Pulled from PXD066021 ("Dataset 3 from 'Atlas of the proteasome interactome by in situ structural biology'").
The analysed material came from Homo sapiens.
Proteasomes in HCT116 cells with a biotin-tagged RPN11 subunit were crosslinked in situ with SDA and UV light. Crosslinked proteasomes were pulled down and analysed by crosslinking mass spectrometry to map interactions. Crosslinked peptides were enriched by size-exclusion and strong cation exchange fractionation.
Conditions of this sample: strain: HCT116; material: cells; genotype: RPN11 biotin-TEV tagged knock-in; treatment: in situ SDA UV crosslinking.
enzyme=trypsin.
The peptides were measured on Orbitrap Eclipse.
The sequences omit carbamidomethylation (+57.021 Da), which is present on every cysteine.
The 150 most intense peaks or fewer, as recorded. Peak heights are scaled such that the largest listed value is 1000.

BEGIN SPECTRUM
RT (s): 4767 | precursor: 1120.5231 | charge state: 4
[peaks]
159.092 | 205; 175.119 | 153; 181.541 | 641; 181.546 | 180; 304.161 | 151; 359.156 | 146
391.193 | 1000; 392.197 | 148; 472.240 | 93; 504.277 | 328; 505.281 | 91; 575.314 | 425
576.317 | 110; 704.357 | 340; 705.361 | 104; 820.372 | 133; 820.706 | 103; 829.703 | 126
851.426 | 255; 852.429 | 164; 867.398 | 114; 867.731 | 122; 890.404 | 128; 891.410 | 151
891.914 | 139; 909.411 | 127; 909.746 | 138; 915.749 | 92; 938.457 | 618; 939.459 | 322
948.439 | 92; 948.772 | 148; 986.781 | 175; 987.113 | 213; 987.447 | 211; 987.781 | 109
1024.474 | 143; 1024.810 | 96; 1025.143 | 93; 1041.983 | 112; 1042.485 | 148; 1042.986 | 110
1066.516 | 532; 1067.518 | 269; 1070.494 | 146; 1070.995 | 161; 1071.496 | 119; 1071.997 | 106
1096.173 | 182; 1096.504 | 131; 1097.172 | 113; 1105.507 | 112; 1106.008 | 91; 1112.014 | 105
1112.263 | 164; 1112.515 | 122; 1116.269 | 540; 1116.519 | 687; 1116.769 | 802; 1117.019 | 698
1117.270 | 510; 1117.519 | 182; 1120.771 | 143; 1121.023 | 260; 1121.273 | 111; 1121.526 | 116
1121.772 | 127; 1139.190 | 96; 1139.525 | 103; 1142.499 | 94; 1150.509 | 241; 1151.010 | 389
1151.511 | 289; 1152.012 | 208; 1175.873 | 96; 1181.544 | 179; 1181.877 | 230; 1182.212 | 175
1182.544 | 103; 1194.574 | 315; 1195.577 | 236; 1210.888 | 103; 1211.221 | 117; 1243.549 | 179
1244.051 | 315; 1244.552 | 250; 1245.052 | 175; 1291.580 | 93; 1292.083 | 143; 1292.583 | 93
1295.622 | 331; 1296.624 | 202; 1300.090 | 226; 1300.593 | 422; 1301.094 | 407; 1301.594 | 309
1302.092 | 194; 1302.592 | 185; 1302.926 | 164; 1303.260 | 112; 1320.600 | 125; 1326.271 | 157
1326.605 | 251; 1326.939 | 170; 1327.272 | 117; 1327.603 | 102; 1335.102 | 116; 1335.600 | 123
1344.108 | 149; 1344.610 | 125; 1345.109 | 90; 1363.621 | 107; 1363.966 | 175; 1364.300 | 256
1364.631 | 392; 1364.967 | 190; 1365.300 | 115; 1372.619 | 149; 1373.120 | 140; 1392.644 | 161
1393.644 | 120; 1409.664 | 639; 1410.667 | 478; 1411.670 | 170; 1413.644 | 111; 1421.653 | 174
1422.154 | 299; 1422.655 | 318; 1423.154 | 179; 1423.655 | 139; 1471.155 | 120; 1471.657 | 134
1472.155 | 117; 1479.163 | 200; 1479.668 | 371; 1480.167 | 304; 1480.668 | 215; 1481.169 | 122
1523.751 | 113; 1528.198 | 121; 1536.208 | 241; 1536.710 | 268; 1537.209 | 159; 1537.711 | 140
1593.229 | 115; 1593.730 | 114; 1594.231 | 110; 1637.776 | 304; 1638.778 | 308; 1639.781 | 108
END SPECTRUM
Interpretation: QTGRPEM[Oxidation]VVGWYHSHPGFGCWLSGVDINTQQSFEALSER
Chance of being right: 0.85
Alternatives: QTGRPEMVVGW[Oxidation]YHSHPGFGCWLSGVDINTQQSFEALSER (0.10)
Molecular formula: C197H288N56O61S2; Calculated mass: 4478.0597 Da; Explained intensity: 62%; Species: Homo sapiens; Neutral mass: 4478.063 Da
Peaks accounted for under the best match: y1 175.119, y2 304.161, y3 391.193, y4 504.277, y5 575.314, y6 704.357, y7 851.426, y8 938.457, y9 1066.516, y10 1194.574, y11 1295.622, y12 1409.664, y14 1637.776, b15(2+) 891.410, b18(2+) 1041.983, b19(2+) 1070.494, b20(2+) 1150.509, b21(2+) 1243.549, b22(2+) 1300.090, b25(2+) 1421.653, b26(2+) 1479.163, b36(3+) 1363.621, b37(3+) 1392.644, b22-NH3(2+) 1291.580, b23-NH3(2+) 1335.102, prec-NH3(4+) 1116.269, internal-SGVD 359.156, imm W 159.092, y3+i 392.197, y4+i 505.281, y5+i 576.317, y6+i 705.361, y7+i 852.429, b15(2+)+i 891.914, y8+i 939.459, b18(2+)+i 1042.485, b18(2+)+2i 1042.986, y9+i 1067.518, b19(2+)+i 1070.995, b19(2+)+2i 1071.496, b19(2+)+3i 1071.997, prec-NH3(4+)+i 1116.519, prec-NH3(4+)+2i 1116.769, prec-NH3(4+)+3i 1117.019, b20(2+)+i 1151.010, b20(2+)+2i 1151.511, b20(2+)+3i 1152.012, y10+i 1195.577, b21(2+)+i 1244.051, b21(2+)+2i 1244.552, b21(2+)+3i 1245.052, b22-NH3(2+)+i 1292.083, b22-NH3(2+)+2i 1292.583, y11+i 1296.624, b22(2+)+i 1300.593, b22(2+)+2i 1301.094, b22(2+)+3i 1301.594, b23-NH3(2+)+i 1335.600, b36(3+)+i 1363.966, b36(3+)+2i 1364.300, b36(3+)+3i 1364.631, y12+i 1410.667, y12+2i 1411.670, b25(2+)+i 1422.154, b25(2+)+2i 1422.655, b25(2+)+3i 1423.154, b26(2+)+i 1479.668, b26(2+)+2i 1480.167, b26(2+)+3i 1480.668, y14+i 1638.778, y14+2i 1639.781